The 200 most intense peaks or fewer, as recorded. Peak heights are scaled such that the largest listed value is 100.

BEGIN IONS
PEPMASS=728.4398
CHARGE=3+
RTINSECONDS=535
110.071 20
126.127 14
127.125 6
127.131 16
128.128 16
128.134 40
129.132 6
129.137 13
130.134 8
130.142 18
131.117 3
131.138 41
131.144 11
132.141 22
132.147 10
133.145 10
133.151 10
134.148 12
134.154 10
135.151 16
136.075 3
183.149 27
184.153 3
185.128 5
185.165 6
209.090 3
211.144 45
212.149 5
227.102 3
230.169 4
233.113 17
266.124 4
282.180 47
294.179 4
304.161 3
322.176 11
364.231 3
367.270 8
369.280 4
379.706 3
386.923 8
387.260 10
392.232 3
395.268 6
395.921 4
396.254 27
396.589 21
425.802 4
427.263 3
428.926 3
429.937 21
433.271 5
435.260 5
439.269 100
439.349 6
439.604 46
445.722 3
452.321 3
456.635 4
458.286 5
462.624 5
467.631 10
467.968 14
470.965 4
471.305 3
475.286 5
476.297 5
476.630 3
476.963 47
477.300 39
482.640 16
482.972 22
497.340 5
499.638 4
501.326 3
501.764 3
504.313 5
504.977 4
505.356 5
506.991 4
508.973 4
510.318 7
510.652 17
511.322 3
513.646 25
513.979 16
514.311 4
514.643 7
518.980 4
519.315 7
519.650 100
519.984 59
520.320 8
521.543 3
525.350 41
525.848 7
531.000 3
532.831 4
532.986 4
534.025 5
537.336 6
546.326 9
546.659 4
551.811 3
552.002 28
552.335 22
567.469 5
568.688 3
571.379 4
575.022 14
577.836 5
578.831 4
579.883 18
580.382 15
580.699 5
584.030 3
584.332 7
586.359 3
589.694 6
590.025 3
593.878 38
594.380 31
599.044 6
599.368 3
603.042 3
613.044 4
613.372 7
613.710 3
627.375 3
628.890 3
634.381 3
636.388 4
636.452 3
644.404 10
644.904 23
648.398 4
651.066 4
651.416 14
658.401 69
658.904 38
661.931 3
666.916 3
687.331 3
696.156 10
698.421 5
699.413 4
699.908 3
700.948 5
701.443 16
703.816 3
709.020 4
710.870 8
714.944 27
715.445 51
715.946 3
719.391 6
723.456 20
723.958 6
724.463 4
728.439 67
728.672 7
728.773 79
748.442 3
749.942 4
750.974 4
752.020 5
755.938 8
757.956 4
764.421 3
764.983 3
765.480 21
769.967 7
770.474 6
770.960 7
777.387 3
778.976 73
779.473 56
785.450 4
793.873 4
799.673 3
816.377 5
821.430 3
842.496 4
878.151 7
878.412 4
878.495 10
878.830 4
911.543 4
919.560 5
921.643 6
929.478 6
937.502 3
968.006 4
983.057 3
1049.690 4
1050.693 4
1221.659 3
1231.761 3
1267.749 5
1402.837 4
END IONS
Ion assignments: 233.113 y2 +VD | 627.375 y6 | 425.802 b2++ +[TMTpro]-K[TMTpro]L | 921.643 b3 +A | 1049.690 b5 +AG | 525.350 b5++ | 593.878 b6++ +H | 658.401 b7++ +E | 714.944 b8++ +L | 778.976 b9++ +Q | 919.560 b12++ +PLA | 452.321 b3-H2O++ | 769.967 b9-H2O++ | 728.439 p+++ | 266.124 AGH internal | 282.180 PLA internal | 110.071 imm H | 126.127 reporter | 127.125 reporter | 127.131 reporter | 128.128 reporter | 128.134 reporter | 129.132 reporter | 129.137 reporter | 130.134 reporter | 130.142 reporter | 131.138 reporter | 131.144 reporter | 132.141 reporter | 132.147 reporter | 133.145 reporter | 133.151 reporter | 134.148 reporter | 134.154 reporter | 135.151 reporter | 525.848 b5++ isotope | 594.380 b6++ isotope | 658.904 b7++ isotope | 728.773 p+++ isotope | 770.474 b9-H2O++ isotope | 779.473 b9++ isotope | 1050.693 b5 isotope
Proposed sequence: [TMTpro]-K[TMTpro]LAAGHELQPLAIVD
Match confidence: high
Other candidates: none found
Mods: a TMTpro tag on the N-terminus and a TMTpro tag on K1
Elemental formula: C87[13C]14H169N21[15N]4O27
Monoisotopic mass: 2182.2971 Da
Precursor error: +0.2 ppm
Matched intensity: 39%
Protein: Gap junction alpha-1 protein (GJA1, P17302)
Protein's organism: Homo sapiens
Neutral mass: 2182.298 Da
Specificity: one end was not made by the enzyme

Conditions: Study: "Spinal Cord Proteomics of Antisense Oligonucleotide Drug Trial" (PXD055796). The sample originates from Homo sapiens. Experimental condition: run type: fraction series; material: spinal cord tissue; extract: high-pH reversed-phase peptide fraction; fraction: 05. Digestion enzyme: trypsin. Which instrument and fragmentation? Orbitrap Astral and HCD.